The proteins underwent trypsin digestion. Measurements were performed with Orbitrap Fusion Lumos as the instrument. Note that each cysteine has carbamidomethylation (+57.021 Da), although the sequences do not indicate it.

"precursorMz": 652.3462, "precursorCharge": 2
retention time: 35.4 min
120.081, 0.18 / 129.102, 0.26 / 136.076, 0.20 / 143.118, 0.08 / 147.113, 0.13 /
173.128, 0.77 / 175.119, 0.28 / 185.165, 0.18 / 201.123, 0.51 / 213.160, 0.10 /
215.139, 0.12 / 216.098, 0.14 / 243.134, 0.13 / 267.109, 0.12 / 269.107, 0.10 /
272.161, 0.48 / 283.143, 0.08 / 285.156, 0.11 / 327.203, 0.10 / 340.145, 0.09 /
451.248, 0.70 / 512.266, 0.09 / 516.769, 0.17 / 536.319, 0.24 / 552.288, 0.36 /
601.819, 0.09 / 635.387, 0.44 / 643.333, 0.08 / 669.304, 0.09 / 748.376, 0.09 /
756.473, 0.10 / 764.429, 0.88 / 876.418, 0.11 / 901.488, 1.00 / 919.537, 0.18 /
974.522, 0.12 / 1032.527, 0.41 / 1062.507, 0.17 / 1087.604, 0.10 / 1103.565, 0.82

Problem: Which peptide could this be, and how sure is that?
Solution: TVAMHEVFLTR - 99%

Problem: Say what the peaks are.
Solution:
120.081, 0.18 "immonium F" / 129.102, 0.26 "?" / 136.076, 0.20 "?" / 143.118, 0.08 "?" / 147.113, 0.13 "?" /
173.128, 0.77 "a2" / 175.119, 0.28 "y1" / 185.165, 0.18 "?" / 201.123, 0.51 "b2" / 213.160, 0.10 "?" /
215.139, 0.12 "internal-LT" / 216.098, 0.14 "?" / 243.134, 0.13 "?" / 267.109, 0.12 "internal-HE" / 269.107, 0.10 "internal-MH" /
272.161, 0.48 "b3" / 283.143, 0.08 "?" / 285.156, 0.11 "?" / 327.203, 0.10 "?" / 340.145, 0.09 "internal-AMH" /
451.248, 0.70 "y7^2" / 512.266, 0.09 "?" / 516.769, 0.17 "y8^2" / 536.319, 0.24 "y4" / 552.288, 0.36 "y9^2" /
601.819, 0.09 "y10^2" / 635.387, 0.44 "y5" / 643.333, 0.08 "?" / 669.304, 0.09 "b6" / 748.376, 0.09 "?" /
756.473, 0.10 "?" / 764.429, 0.88 "y6" / 876.418, 0.11 "?" / 901.488, 1.00 "y7" / 919.537, 0.18 "?" /
974.522, 0.12 "?" / 1032.527, 0.41 "y8" / 1062.507, 0.17 "?" / 1087.604, 0.10 "?" / 1103.565, 0.82 "y9"

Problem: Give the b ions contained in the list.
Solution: b2, b3 and b6.

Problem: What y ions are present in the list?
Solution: y1, y4, y5, y6, y7, y8, y9 and y10.

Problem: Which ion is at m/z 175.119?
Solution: The ion y1 accounts for m/z 175.119: the last residue (R), charge 1+.

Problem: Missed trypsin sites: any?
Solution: None were missed.